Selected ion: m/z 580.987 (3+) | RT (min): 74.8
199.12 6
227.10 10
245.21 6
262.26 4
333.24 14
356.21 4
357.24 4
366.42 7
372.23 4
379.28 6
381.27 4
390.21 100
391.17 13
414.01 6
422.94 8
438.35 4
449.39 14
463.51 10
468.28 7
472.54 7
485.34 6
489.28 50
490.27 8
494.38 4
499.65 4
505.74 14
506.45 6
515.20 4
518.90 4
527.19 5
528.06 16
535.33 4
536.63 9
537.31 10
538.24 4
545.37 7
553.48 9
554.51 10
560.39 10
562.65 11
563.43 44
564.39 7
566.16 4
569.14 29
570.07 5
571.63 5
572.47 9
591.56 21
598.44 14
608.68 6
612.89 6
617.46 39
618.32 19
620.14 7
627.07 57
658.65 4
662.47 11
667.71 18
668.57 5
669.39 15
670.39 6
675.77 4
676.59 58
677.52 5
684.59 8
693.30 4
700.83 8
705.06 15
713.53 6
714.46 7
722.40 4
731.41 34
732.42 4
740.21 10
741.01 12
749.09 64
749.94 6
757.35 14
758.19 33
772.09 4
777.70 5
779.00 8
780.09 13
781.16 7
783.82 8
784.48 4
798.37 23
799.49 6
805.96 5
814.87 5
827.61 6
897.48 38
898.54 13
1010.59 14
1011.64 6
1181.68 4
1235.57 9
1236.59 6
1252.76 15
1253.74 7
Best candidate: IIEELAEVLNGAVGASR
Certainty: 99%
Alternative assignments: none found
Modifications: none
Elemental formula: C75H129N21O26
Precursor neutral mass: 1739.939 Da
Interpreted peaks:
mz,ion
390.21,y4
749.09,y15-H2O++
676.59,b13++
627.07,b12++
489.28,y5
617.46,y7
897.48,b8
731.41,y8
758.19,y15++
798.37,b7
591.56,b11++
618.32,y7 M+1
705.06,b14++
1252.76,b12
669.39,b6
505.74,b9++
1010.59,b9
449.39,b8++
598.44,b5
333.24,y3
898.54,b8 M+1
391.17,y4 M+1
463.51,y10-H2O++
560.39,y6
227.10,b2
572.47,y12++
536.63,y11++
783.82,b16++
422.94,y9++
684.59,y14-H2O++
490.27,y5 M+1
366.42,y8++
1253.74,b12 M+1
799.49,b7 M+1
485.34,b4
670.39,b6 M+1
1011.64,b9 M+1
199.12,a2
1181.68,b11
262.26,y2
372.23,y4-H2O
732.42,y8 M+1
356.21,b3

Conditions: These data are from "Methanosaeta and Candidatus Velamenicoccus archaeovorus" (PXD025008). Experimental condition: run type: fraction series; organism: Methanosaeta and Candidatus Velamenicoccus archaeovorus (enrichment culture); material: cells; medium: methanogenic medium with limonene as carbon source; extract: 10 000 S pellet (10kS cells); fraction: gel slice 02. Peptides were generated by digestion with trypsin. Data were collected with CID fragmentation on LTQ Orbitrap Velos. Fragment m/z values are accurate only to about 0.5.